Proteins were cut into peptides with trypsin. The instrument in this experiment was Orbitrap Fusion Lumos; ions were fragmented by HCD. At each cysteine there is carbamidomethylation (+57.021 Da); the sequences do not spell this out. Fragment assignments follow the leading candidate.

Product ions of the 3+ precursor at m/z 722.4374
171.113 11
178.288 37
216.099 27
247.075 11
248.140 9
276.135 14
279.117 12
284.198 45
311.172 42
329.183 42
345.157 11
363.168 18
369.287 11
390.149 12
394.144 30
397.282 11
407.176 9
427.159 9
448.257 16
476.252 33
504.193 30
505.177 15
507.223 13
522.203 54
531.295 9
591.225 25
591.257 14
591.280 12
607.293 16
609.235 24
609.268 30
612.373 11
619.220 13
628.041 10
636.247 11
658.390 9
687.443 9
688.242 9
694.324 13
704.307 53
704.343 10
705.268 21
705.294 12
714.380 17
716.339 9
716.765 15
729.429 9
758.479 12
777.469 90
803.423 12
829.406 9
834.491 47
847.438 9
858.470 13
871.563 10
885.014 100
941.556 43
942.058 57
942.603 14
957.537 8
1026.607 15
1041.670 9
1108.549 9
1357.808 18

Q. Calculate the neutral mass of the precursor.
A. The m/z less the proton mass (1.00728), all multiplied by 3, is 2164.290 Da.

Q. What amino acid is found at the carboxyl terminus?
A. Lysine (K).

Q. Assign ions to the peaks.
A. y6 (687.443) | y7 (758.479) | y8 (871.563) | y9 (942.603) | y10 (1041.670) | y13 (1357.808) | y15^2 (777.469) | y16^2 (834.491) | y17^2 (885.014) | y18^2 (941.556) | y18^3 (628.041) | y20^2 (1026.607) | b2 (171.113) | b3 (284.198) | b4 (397.282) | b6 (612.373) | a4 (369.287) | parent-NH3^3 (716.765) | int NPV (311.172) | int ITN (329.183) | y18^2 isotope (942.058)

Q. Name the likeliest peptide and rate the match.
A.
  IGIITNPVNTTVAIAAEVLKK (prob. 99%)